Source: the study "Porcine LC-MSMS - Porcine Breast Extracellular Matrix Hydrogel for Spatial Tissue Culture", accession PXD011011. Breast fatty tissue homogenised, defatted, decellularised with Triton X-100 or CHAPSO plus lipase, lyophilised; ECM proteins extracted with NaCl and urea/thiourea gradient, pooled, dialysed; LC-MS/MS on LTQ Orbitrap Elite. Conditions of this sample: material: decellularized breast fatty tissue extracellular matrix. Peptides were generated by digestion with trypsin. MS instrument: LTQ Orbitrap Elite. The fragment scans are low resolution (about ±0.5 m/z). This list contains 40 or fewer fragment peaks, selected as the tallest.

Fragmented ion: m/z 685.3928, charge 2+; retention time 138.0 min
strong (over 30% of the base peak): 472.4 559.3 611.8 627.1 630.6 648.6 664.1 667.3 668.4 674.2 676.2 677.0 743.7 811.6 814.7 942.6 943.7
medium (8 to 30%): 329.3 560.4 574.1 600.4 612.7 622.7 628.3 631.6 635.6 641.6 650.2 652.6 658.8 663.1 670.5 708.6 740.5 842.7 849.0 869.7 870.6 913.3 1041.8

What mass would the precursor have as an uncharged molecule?
1368.771 Da, i.e. (m/z − 1.00728) × 2.

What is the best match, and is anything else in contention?
AQEVGAALASLLAR
Chance of being right: 99%
Also possible: none

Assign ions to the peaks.
329.3: b3, 472.4: y4, 559.3: y5, 560.4: y5 iso1, 630.6: y6, 631.6: y6 iso1, 650.2: y13++, 676.2: precursor-H2O++, 740.5: b8, 743.7: y7, 811.6: b9, 814.7: y8, 870.6: a10, 942.6: y10, 943.7: y10 iso1, 1041.8: y11